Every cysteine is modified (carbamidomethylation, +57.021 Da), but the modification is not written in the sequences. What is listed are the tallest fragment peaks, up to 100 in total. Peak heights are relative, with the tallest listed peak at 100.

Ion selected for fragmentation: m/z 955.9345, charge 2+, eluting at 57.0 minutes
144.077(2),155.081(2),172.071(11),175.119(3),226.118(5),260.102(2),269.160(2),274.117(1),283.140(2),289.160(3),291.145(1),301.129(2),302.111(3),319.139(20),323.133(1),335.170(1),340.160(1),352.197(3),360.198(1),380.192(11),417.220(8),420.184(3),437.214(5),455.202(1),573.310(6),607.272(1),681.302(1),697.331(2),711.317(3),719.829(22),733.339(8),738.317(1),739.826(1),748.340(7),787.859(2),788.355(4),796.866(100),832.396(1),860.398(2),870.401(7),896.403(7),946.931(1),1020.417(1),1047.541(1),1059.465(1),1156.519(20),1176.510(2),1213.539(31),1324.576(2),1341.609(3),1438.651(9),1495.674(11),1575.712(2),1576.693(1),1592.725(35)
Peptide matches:
1. NGFPGPQGPYYCGVGANR | 0.99
Modifications: only the fixed ones | Calculated monoisotopic mass: 1909.8530 Da | Precursor error: +0.8 ppm | Cleavages seen: 15 of 17 | Source protein: Glutamine synthetase (A0A7M7T9S9) | Species: Nasonia vitripennis | Measured neutral mass: 1909.854 Da
Peak assignments: 144.077 [a2] | 155.081 [internal PG] | 172.071 [b2] | 175.119 [y1] | 226.118 [internal PQ] | 283.140 [internal GPQ] | 289.160 [y2] | 291.145 [a3] | 301.129 [b3-H2O] | 302.111 [b3-NH3] | 319.139 [b3] | 340.160 [internal GPQG] | 360.198 [y3] | 380.192 [internal PGPQ] | 417.220 [y4] | 437.214 [internal PGPQG] | 455.202 [b5-H2O] | 573.310 [y6] | 607.272 [y11++] | 681.302 [b7-NH3] | 711.317 [y13-NH3++] | 719.829 [y13++] | 733.339 [y7] | 738.317 [b8-NH3] | 739.826 [y14-NH3++] | 748.340 [y14++] | 788.355 [y15-NH3++] | 796.866 [y15++] | 870.401 [y16++] | 896.403 [y8] | 946.931 [prec-H2O++] | 1059.465 [y9] | 1156.519 [y10] | 1213.539 [y11] | 1324.576 [y12-NH3] | 1341.609 [y12] | 1438.651 [y13] | 1495.674 [y14] | 1575.712 [y15-NH3] | 1592.725 [y15]

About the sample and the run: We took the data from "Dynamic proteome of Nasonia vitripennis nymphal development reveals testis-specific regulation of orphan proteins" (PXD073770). The specimen is from Nasonia vitripennis. Proteins were proteolysed with trypsin. The peptides were measured on Q Exactive HF.